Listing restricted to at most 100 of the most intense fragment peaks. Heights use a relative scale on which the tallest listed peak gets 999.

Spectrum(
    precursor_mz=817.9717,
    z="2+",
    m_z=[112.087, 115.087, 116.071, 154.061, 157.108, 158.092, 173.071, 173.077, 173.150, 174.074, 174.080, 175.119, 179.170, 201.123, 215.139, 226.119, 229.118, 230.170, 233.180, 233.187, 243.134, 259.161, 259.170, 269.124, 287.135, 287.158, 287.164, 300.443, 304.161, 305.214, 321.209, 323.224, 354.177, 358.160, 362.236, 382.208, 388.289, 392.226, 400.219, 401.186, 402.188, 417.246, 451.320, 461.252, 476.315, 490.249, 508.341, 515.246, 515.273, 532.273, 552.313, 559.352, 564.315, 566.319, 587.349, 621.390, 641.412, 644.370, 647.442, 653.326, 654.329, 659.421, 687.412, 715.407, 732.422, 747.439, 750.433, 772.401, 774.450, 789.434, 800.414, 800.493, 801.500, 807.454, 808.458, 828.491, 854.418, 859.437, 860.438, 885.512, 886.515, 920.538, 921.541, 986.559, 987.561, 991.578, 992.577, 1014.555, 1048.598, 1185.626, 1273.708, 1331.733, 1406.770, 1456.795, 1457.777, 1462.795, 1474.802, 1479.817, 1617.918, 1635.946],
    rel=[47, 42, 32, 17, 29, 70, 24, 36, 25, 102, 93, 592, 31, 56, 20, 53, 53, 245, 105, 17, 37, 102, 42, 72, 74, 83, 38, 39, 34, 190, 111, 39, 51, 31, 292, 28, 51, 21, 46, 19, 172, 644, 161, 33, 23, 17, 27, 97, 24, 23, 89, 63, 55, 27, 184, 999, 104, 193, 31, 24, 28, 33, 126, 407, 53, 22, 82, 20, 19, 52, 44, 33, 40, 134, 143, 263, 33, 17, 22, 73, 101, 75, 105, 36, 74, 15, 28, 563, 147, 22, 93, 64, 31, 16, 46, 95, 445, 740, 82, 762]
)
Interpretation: (tmtpro)-GPQGALGEP(ox)GK(tmtpro)
Chance of being right: 90%
Modified residues: a TMTpro tag on the N-terminus, oxidation on P9 and a TMTpro tag on K11
Formula: C59[13C]14H121N15[15N]4O22
Bonds covered: 9 of 10
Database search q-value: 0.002
Observed mass: 1633.929 Da
Fragment assignments: 305.21 whole tag, 354.18 internal-PQGA, 362.24 b1, 451.32 y1, 508.34 y2, 559.35 a3, 587.35 b3, 621.39 y3, 644.37 b4, 687.41 a5, 715.41 b5, 732.42 y4-18, 750.43 y4, 800.49 a6, 807.45 y5, 828.49 b6, 885.51 b7, 920.54 y6, 986.56 a8, 991.58 y7, 1014.56 b8, 1048.60 y8, 1273.71 y10

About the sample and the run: The sample originates from Homo sapiens. Proteins were cut into peptides with trypsin. The mass spectrometer used for acquisition was Q Exactive HF-X. Processing: isotope clusters collapsed and converted to charge 1; other peaks left as measured.